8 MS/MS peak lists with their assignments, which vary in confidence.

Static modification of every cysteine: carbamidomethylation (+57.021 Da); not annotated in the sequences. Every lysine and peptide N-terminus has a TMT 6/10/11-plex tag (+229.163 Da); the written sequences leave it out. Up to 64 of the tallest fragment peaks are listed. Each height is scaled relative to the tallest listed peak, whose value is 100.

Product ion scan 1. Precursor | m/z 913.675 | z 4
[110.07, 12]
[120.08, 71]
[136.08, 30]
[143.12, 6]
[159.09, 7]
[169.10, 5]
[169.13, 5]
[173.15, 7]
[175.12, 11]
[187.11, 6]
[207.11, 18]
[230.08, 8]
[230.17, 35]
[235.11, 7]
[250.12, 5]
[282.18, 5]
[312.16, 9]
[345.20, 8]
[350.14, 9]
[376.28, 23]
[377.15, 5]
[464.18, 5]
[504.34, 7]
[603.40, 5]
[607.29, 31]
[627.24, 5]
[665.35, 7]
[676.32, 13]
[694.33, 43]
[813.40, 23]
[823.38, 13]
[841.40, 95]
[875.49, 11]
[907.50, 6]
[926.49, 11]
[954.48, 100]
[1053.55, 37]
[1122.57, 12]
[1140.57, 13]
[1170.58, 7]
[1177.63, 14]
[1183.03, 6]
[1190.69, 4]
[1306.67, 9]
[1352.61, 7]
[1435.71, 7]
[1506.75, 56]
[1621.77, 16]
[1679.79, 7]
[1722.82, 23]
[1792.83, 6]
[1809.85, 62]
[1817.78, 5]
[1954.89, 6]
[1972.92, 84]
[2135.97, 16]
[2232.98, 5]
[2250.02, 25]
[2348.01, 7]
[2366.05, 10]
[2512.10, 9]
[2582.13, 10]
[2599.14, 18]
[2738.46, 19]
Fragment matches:
- y_1, 376.28
- y_3, 665.35
- y_7, 1177.63
- y_8, 1306.67
- y_9, 1435.71
- y_10, 1506.75
- y_11, 1621.77
- y_12, 1722.82
- y_13, 1809.85
- y_14, 1972.92
- y_15, 2135.97
- y_16, 2250.02
- y_17^2, 1183.03
- y_18, 2512.10
- y_19, 2599.14
- b_1, 345.20
- b_3, 607.29
- b_4, 694.33
- b_5, 841.40
- b_6, 954.48
- b_7, 1053.55
- b_8, 1140.57
- b_12, 1679.79
- y_13-NH3, 1792.83
- y_14-H2O, 1954.89
- y_16-NH3, 2232.98
- y_17-NH3, 2348.01
- y_19-NH3, 2582.13
- b_4-H2O, 676.32
- b_5-H2O, 823.38
- b_8-H2O, 1122.57
- a_5, 813.40
- a_6, 926.49
- internal VS-H2O, 169.10
- internal VS, 187.11
- internal SF-CO, 207.11
- internal DN, 230.08
- internal SF, 235.11
- internal FDS, 350.14
- internal FDN, 377.15
- internal SFDN, 464.18
- imm(F), 120.08
- imm(Y), 136.08
- tag ion, 230.17
Assignment: DFDSFLVSFDNYYSTDAEENRELCEK, confident
Molecular formula: C155[13C]8H237N35[15N]2O56S
Backbone bonds with an ion: 20 of 25
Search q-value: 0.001
Source protein: Methionine--tRNA ligase (metG, Q0K7K0)

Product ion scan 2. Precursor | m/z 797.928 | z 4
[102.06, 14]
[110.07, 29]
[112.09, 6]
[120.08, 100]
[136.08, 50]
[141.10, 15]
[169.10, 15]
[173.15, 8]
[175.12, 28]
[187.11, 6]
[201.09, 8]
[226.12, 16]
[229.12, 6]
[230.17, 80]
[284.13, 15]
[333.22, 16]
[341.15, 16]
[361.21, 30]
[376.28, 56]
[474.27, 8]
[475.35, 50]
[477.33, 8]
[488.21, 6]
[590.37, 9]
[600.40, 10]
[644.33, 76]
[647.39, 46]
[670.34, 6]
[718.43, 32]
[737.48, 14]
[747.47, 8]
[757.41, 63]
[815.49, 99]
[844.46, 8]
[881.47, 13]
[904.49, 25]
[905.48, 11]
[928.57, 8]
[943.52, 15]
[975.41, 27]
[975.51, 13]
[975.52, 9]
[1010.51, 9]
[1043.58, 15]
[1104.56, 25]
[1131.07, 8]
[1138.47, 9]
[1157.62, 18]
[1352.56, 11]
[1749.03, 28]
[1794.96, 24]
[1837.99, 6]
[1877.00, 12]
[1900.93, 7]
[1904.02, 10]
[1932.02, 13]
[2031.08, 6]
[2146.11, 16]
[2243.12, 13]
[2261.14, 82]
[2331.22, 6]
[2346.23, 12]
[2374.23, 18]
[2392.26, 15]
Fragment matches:
- y_1, 376.28
- y_2, 475.35
- y_3, 590.37
- y_4, 647.39
- y_5, 718.43
- y_6, 815.49
- y_7, 928.57
- b_1, 361.21
- b_4, 644.33
- b_5, 757.41
- b_6, 904.49
- b_7, 975.51
- b_8, 1104.56
- b_12, 1794.96
- b_13, 1932.02
- b_14, 2031.08
- b_15, 2146.11
- b_16, 2261.14
- b_16^2, 1131.07
- b_17, 2374.23
- b_16-H2O, 2243.12
- a_1, 333.22
- a_13, 1904.02
- a_17, 2346.23
- internal PA-CO, 141.10
- internal PA, 169.10
- internal AE, 201.09
- internal PAG, 226.12
- internal DL, 229.12
- internal PAD, 284.13
- internal PAGD, 341.15
- imm(E), 102.06
- imm(H), 110.07
- imm(F), 120.08
- tag ion, 230.17
Assignment: MPADLFAEFEGKHVDDLPAGDVK, confident
Molecular formula: C136[13C]12H229N30[15N]3O42S
Backbone bonds with an ion: 17 of 22
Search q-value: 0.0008
Source protein: 2-oxoglutarate dehydrogenase E1 component (odhA, Q59106)

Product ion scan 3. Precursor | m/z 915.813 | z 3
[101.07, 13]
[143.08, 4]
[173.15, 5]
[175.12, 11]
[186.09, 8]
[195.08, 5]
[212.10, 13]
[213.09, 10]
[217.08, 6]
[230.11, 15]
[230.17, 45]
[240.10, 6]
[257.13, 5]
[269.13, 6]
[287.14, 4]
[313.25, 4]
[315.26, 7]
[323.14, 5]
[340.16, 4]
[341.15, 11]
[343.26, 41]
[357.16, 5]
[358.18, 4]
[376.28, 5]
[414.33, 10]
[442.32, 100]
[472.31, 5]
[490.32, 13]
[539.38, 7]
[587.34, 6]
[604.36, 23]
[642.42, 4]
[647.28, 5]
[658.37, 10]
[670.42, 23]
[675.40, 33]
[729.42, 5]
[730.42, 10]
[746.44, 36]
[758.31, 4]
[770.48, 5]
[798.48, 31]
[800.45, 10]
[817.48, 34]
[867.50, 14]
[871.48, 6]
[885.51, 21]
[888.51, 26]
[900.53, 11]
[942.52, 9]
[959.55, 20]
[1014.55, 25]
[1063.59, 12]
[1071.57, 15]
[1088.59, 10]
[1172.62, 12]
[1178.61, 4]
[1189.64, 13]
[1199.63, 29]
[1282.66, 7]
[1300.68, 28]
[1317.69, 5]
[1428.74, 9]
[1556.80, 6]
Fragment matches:
- y_2, 490.32
- y_3, 604.36
- y_4, 675.40
- y_5, 746.44
- y_6, 817.48
- y_7, 888.51
- y_8, 959.55
- y_9, 1088.59
- y_10, 1189.64
- y_11, 1317.69
- b_1, 343.26
- b_2, 442.32
- b_3, 539.38
- b_4, 670.42
- b_5, 798.48
- b_6, 885.51
- b_7, 1014.55
- b_8, 1071.57
- b_9, 1199.63
- b_10, 1300.68
- b_11, 1428.74
- b_12, 1556.80
- y_2-H2O, 472.31
- y_3-NH3, 587.34
- y_4-NH3, 658.37
- y_5-NH3, 729.42
- y_6-NH3, 800.45
- y_7-NH3, 871.48
- y_8-NH3, 942.52
- y_10-NH3, 1172.62
- b_6-H2O, 867.50
- b_10-H2O, 1282.66
- a_1, 315.26
- a_2, 414.33
- a_4, 642.42
- a_5, 770.48
- internal AA, 143.08
- internal GQ, 186.09
- internal QT-H2O, 212.10
- internal SE, 217.08
- internal QT, 230.11
- internal QQ, 257.13
- internal GQT-H2O, 269.13
- internal GQT, 287.14
- internal QTQ-H2O, 340.16
- internal PMQ, 357.16
- internal QTQ, 358.18
- imm(Q), 101.07
- tag ion, 230.17
Assignment: LVPMQSEGQTQQTEAAAAANKN, confident
Molecular formula: C109[13C]8H195N31[15N]2O40S
Backbone bonds with an ion: 20 of 21
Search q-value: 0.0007
Source protein: NADH-quinone oxidoreductase subunit J (nuoJ, Q0KCS1)

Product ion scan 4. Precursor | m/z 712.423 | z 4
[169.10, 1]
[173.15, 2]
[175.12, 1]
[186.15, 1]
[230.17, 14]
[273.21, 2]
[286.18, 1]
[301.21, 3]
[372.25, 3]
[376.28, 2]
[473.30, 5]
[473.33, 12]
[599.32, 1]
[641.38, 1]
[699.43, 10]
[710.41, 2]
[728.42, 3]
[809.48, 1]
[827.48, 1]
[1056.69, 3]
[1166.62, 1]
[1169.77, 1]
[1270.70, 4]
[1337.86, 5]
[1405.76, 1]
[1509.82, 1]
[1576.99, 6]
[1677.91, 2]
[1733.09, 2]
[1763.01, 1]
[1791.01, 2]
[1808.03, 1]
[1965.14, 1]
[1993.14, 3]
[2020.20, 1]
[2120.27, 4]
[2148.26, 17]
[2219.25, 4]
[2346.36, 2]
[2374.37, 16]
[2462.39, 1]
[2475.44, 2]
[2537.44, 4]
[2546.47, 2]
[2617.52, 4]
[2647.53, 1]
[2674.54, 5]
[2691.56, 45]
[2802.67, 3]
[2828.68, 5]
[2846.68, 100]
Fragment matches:
- y_1, 376.28
- y_2, 473.33
- y_4, 699.43
- y_5, 1056.69
- y_6, 1169.77
- y_8, 1337.86
- y_11, 1576.99
- y_12, 1733.09
- y_15, 2020.20
- y_20, 2475.44
- y_21, 2546.47
- b_1, 301.21
- b_2, 372.25
- b_3, 473.30
- b_5, 641.38
- b_6, 728.42
- b_7, 827.48
- b_11, 1270.70
- b_14, 1509.82
- b_16, 1677.91
- b_17, 1791.01
- b_18, 2148.26
- b_20, 2374.37
- b_6-H2O, 710.41
- b_7-H2O, 809.48
- a_1, 273.21
- a_17, 1763.01
- a_18, 2120.27
- a_20, 2346.36
- precursor, 2846.68
- tag ion, 230.17
Assignment: AATPASVASERPAAPAIKPEPK, confident
Molecular formula: C119[13C]12H219N30[15N]3O36
Backbone bonds with an ion: 14 of 21
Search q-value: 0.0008

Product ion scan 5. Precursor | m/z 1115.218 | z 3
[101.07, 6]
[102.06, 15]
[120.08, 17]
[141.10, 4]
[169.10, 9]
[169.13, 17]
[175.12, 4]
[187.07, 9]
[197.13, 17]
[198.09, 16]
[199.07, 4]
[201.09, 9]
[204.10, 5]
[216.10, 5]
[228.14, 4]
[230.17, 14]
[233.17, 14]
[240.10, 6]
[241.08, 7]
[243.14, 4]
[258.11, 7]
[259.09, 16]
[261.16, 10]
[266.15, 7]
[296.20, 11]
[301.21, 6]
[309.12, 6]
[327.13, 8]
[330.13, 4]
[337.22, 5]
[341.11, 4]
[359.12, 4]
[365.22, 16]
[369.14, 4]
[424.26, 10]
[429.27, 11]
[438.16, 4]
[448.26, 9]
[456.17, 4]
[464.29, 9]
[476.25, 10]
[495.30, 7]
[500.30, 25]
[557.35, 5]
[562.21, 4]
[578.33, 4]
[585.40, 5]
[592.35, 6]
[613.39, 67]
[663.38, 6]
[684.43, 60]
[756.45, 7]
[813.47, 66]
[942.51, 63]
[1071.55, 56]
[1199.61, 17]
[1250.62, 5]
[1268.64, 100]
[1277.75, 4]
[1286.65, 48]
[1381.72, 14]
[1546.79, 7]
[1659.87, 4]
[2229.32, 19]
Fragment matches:
- y_2, 204.10
- y_6, 562.21
- b_1, 301.21
- b_2, 429.27
- b_3, 500.30
- b_4, 613.39
- b_5, 684.43
- b_6, 813.47
- b_7, 942.51
- b_8, 1071.55
- b_9, 1199.61
- b_10, 1286.65
- b_12, 1546.79
- y_2-NH3, 187.07
- y_4-NH3, 359.12
- b_10-H2O, 1268.64
- b_11-H2O, 1381.72
- a_4, 585.40
- internal PA-CO, 141.10
- internal PA, 169.10
- internal PV-CO, 169.13
- internal PV, 197.13
- internal QS-H2O, 198.09
- internal AE, 201.09
- internal QS, 216.10
- internal VQ, 228.14
- internal LF-CO, 233.17
- internal EQ-H2O, 240.10
- internal EE-H2O, 241.08
- internal IE, 243.14
- internal EQ, 258.11
- internal EE, 259.09
- internal LF, 261.16
- internal PAP, 266.15
- internal PVV, 296.20
- internal AEE, 330.13
- internal PAPV, 365.22
- internal PVVQ, 424.26
- internal PAPVV, 464.29
- internal QSLF, 476.25
- internal PVVQA, 495.30
- internal PAPVVQ, 592.35
- imm(Q), 101.07
- imm(E), 102.06
- imm(F), 120.08
- tag ion, 230.17
Assignment: AQAIAEEEQSLFIEPAPVVQATTEGEGDNA, fairly confident
Molecular formula: C141[13C]4H228N35[15N]O54
Backbone bonds with an ion: 13 of 29
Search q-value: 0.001
Source protein: DNA-directed RNA polymerase subunit beta' (rpoC, Q0K607)

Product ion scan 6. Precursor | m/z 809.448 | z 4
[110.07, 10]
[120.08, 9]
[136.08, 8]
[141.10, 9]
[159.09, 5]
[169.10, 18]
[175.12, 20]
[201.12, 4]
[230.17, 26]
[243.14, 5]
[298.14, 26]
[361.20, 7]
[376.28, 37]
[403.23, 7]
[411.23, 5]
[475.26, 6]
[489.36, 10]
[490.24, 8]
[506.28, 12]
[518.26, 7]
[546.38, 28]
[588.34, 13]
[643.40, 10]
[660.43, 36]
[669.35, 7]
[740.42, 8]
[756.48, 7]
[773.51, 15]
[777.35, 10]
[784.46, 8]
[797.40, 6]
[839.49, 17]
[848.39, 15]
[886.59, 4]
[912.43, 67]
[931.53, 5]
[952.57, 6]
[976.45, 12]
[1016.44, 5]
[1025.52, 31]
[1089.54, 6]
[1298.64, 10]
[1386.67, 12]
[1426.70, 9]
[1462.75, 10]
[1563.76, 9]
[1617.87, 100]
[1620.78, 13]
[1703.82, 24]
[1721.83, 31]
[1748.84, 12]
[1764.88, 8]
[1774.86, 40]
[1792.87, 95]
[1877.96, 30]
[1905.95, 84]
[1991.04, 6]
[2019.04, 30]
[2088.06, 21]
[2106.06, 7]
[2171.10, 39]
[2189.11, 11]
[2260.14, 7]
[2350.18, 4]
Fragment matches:
- y_1, 376.28
- y_2, 489.36
- y_3, 546.38
- y_4, 660.43
- y_5, 773.51
- y_6, 886.59
- b_2, 475.26
- b_3, 588.34
- b_5, 784.46
- b_6, 931.53
- b_9, 1298.64
- b_10, 1426.70
- b_11, 1563.76
- b_12, 1620.78
- b_13, 1721.83
- b_14, 1792.87
- b_15, 1905.95
- b_16, 2019.04
- b_17, 2106.06
- y_4-NH3, 643.40
- y_5-NH3, 756.48
- b_13-H2O, 1703.82
- b_14-H2O, 1774.86
- b_17-H2O, 2088.06
- b_18-H2O, 2189.11
- b_19-H2O, 2260.14
- a_14, 1764.88
- a_15, 1877.96
- a_16, 1991.04
- internal IS, 201.12
- imm(H), 110.07
- imm(F), 120.08
- tag ion, 230.17
Assignment: MNIPVFHDDQHGTAIISTAALLNGLK, confident
Molecular formula: C139[13C]8H238N36[15N]2O41S
Backbone bonds with an ion: 19 of 25
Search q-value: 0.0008
Source protein: Malic enzyme (NADP) (maeB, Q0KCX7)

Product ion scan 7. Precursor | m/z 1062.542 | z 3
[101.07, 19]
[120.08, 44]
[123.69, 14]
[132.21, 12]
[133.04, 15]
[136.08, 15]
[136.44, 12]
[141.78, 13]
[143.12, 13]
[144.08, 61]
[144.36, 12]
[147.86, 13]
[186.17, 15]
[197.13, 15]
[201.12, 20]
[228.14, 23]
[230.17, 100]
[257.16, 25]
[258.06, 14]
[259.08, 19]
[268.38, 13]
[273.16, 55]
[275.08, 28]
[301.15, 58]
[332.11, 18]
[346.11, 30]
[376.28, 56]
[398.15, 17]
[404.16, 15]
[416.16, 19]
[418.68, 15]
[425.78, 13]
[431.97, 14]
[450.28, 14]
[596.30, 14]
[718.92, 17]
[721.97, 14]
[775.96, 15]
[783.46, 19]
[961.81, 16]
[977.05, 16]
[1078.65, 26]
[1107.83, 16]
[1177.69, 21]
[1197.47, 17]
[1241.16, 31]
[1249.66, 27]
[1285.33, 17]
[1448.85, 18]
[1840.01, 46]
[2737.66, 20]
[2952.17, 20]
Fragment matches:
- y_1, 376.28
- y_9, 1249.66
- b_8^2, 596.30
- y_3-NH3^2, 273.16
- imm(Q), 101.07
- imm(F), 120.08
- imm(Y), 136.08
- tag ion, 230.17
Assignment: M[+15.9949]DTHLSFNPIYWSVQDMSLLEGK, tentative

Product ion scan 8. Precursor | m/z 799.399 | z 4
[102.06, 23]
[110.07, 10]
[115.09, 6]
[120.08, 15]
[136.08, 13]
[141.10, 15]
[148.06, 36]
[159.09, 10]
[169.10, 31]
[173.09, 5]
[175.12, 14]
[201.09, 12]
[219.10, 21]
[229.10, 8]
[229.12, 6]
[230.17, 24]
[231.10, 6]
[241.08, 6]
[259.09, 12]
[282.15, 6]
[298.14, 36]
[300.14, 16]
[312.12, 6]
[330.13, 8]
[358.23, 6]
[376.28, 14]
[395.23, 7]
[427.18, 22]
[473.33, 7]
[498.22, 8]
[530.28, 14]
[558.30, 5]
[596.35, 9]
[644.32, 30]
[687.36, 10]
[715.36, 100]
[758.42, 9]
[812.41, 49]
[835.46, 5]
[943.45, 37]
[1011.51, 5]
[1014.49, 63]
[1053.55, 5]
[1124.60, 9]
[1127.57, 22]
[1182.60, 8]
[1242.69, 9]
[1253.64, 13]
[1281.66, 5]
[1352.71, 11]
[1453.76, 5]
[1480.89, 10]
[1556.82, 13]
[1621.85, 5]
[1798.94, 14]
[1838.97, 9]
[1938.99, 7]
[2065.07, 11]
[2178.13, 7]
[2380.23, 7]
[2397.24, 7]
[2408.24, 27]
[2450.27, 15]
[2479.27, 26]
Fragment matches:
- y_1, 148.06
- y_2, 219.10
- b_1, 358.23
- b_3, 530.28
- b_4, 644.32
- b_5, 715.36
- b_6, 812.41
- b_7, 943.45
- b_8, 1014.49
- b_9, 1127.57
- b_15, 1838.97
- b_17, 2065.07
- b_18, 2178.13
- b_20, 2408.24
- b_21, 2479.27
- y_2-H2O, 201.09
- a_5, 687.36
- a_20, 2380.23
- internal AP-CO, 141.10
- internal AP, 169.10
- internal PM, 229.10
- internal VE, 229.12
- internal TE, 231.10
- internal EE-H2O, 241.08
- internal EE, 259.09
- internal EAP, 298.14
- internal APM, 300.14
- internal AEE-H2O, 312.12
- internal AEE, 330.13
- internal PAEE, 427.18
- internal PAEEA, 498.22
- imm(E), 102.06
- tag ion, 230.17
Assignment: QGDNAPMALVELVDRPEITEAPAEEAAE, confident
Molecular formula: C133[13C]4H221N34[15N]O50S
Backbone bonds with an ion: 15 of 27
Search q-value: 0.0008
Source protein: Large ribosomal subunit protein bL17 (rplQ, Q0K646)

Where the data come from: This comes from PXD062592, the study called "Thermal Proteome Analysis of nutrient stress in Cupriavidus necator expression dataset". The specimen is from Cupriavidus necator H16. Digested with trypsin. The mass spectrometer used for acquisition was Q Exactive. The software merged each recognised isotope cluster into one peak at charge 1.